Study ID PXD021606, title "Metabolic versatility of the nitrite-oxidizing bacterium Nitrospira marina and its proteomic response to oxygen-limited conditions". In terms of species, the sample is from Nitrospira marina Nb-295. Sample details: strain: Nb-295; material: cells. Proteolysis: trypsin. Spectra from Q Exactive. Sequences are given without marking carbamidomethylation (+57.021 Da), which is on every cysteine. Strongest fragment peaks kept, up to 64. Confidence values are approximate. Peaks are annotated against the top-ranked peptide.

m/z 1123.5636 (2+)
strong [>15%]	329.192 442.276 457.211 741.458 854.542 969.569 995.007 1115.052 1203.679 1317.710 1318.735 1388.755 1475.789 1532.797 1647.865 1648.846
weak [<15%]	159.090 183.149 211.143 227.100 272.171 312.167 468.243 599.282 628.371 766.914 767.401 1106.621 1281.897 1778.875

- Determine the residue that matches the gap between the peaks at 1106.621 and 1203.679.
  The gap amounts to 97.058; the matching residue is proline (P) at residue mass 97.053.

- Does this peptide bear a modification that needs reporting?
  None to report.

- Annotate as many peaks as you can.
  628.37 y6+, 741.46 y7+, 854.54 y8+, 969.57 y9+, 1106.62 y10+, 1203.68 y11+, 1317.71 y12+, 1388.76 y13+, 1475.79 y14+, 1532.80 y15+, 766.91 y15++, 1647.87 y16+, 1778.88 y17+, 995.01 y19++, 468.24 b5+, 599.28 b6+, 1115.05 precursor-NH3++, 183.15 PL-CO internal, 211.14 PL internal, 457.21 PLMD internal

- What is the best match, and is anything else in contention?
  #1 AGEPLMDGSANPHDILDVLGPK - almost certain, 99%

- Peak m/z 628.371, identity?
  The ion at m/z 628.371 is y6+, corresponding to the last 6 residues (DVLGPK), charge 1+.